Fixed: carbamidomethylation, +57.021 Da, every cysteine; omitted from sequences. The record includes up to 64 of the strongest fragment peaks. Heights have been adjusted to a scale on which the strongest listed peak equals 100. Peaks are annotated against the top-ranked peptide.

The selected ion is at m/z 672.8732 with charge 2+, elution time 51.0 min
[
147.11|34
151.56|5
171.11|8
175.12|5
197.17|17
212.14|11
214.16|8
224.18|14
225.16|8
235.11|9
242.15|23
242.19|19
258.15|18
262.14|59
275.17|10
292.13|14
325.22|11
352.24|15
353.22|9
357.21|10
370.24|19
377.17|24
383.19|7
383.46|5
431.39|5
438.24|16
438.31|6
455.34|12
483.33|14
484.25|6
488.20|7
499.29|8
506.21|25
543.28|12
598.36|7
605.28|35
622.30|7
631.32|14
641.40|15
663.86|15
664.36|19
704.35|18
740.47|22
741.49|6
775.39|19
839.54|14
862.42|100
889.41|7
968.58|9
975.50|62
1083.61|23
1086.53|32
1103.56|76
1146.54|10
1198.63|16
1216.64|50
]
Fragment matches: [(147.11, "y1"), (262.14, "y2"), (377.17, "y3"), (506.21, "y4"), (605.28, "y5"), (704.35, "y6"), (775.39, "y7"), (862.42, "y8"), (975.50, "y9"), (1103.56, "y10"), (1216.64, "y11"), (242.19, "b2"), (370.24, "b3"), (483.33, "b4"), (641.40, "b6"), (740.47, "b7"), (839.54, "b8"), (968.58, "b9"), (1083.61, "b10"), (1198.63, "b11"), (488.20, "y4-H2O"), (1086.53, "y10-NH3"), (543.28, "y10-H2O^2+"), (224.18, "b2-H2O"), (225.16, "b2-NH3"), (352.24, "b3-H2O"), (353.22, "b3-NH3"), (455.34, "a4"), (663.86, "prec-H2O^2+"), (664.36, "prec-NH3^2+"), (171.11, "internal-AV"), (214.16, "internal-LQ-CO"), (242.15, "internal-LQ"), (258.15, "internal-SAV"), (357.21, "internal-SAVV")]
Sequences that fit:
1) KLQISAVVEDDK, 99%
Modified residues: none; Formula: C58H101N15O21; Mass error: +1.6 ppm; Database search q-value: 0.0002; Protein match: Translation elongation factor EF1B beta/delta subunit guanine nucleotide exchange domain-containing protein (RvY_12384-1, A0A1D1VNJ5); Organism: Ramazzottius varieornatus; Observed mass: 1343.732 Da; Residues whose order the peaks leave open: none

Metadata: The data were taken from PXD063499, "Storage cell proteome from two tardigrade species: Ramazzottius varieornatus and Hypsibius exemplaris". The study covers Ramazzottius varieornatus and Hypsibius exemplaris. Sample details: material: storage cells; treatment: starved 48 h. The peptides result from digestion with trypsin. Spectra were recorded on Orbitrap Exploris 480 using HCD fragmentation.